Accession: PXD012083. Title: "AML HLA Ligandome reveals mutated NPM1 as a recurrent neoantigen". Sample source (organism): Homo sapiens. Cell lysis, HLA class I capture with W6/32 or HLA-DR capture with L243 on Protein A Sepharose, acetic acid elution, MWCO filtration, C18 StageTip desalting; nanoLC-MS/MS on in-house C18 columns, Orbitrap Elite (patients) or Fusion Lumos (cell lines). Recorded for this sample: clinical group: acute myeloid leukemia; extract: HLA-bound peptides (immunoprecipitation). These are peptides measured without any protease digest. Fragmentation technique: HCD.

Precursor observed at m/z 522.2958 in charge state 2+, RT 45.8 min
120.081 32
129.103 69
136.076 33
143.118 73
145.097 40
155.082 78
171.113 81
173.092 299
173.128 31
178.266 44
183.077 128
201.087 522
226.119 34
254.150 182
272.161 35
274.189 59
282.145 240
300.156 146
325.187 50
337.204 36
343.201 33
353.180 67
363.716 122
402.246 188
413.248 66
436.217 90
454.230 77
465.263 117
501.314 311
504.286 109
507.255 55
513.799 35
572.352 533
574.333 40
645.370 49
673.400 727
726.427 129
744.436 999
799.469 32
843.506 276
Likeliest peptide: EAVATAVQRV
ID confidence: 99%
PTMs: none; Intensity explained: 82%; Residues the ladder does not order: E1-A2, R9-V10
Fragment annotation: 274.189 [y2], 402.246 [y3], 501.314 [y4], 572.352 [y5], 673.400 [y6], 337.204 [y6^2+], 744.436 [y7], 843.506 [y8], 201.087 [b2], 300.156 [b3], 726.427 [y7-H2O], 363.716 [y7-H2O^2+], 413.248 [y8-H2O^2+], 183.077 [b2-H2O], 282.145 [b3-H2O], 353.180 [b4-H2O], 454.230 [b5-H2O], 173.092 [a2], 272.161 [a3], 143.118 [int(AV-CO)], 171.113 [int(AV)]